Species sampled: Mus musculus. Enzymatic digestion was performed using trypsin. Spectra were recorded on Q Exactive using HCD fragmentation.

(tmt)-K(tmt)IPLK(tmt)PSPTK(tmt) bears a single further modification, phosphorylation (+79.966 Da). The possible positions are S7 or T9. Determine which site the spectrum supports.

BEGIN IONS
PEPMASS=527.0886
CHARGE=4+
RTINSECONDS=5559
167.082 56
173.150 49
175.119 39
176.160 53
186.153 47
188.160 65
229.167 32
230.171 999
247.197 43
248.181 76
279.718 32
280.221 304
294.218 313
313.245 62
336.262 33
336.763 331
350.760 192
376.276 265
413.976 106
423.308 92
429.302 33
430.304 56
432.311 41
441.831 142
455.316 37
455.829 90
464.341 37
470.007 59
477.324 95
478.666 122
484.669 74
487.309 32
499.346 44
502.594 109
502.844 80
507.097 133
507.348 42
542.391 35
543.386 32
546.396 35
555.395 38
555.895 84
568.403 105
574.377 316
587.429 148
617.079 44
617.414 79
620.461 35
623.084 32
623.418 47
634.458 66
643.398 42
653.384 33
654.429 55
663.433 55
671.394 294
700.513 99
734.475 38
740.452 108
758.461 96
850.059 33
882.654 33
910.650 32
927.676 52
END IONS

Checked against y2 at 477.324 and y3 at 574.377: S7 fits, no fit for T9. Assigned site S7: (tmt)-K(tmt)IPLK(tmt)PS(ph)PTK(tmt).

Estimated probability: 0.99
What each peak is: intact tag at 230.171, b1 2+ at 294.218, b2 2+ at 350.760, y1 at 376.276, b5 3+ at 423.308, b4 2+ at 455.829, y2 at 477.324, precursor-H3PO4 4+ at 502.594, precursor-H3PO4 4+ isotope at 502.844, int PLK(tmt) at 568.403, y3 at 574.377, b1 at 587.429, b5 2+ at 634.458, y4-H3PO4 at 643.398, y8-H3PO4 2+ at 654.429, b2 at 700.513, y5-H3PO4 at 740.452, a4 at 882.654, b4 at 910.650